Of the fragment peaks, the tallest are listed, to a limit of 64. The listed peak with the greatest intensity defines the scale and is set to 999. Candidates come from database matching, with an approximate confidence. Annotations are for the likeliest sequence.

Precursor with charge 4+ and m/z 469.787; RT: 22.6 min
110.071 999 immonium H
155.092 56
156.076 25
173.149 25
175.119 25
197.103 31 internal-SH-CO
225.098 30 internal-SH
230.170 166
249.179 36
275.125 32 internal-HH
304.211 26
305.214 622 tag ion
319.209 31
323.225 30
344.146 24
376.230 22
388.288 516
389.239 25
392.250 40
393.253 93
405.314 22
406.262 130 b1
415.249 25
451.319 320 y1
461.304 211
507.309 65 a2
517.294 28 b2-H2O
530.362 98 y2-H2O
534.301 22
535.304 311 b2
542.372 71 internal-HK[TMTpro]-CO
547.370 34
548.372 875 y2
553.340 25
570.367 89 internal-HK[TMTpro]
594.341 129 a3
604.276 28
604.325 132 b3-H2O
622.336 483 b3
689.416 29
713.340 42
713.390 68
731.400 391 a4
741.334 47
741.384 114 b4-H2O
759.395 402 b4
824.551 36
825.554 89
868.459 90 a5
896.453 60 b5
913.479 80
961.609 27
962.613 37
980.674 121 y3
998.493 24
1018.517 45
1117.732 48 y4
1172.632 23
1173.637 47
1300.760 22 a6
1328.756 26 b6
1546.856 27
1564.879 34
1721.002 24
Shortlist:
- [TMTpro]-TESHHK[TMTpro]PK[TMTpro]	99%
Mods: a TMTpro tag on the N-terminus, a TMTpro tag on K6 and a TMTpro tag on K8
Molecular formula: C65[13C]21H141N17[15N]6O22
Calculated monoisotopic mass: 1875.1148 Da
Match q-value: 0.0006
Order not fixed by the main ion series: none

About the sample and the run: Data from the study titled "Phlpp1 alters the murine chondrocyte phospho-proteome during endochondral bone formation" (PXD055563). The sample analysed here came from Mus musculus. Recorded for this sample: material: chondrocytes; extract: total protein (unenriched); fraction: 10. Protease for the digest: trypsin. Instrument: Orbitrap Fusion Lumos.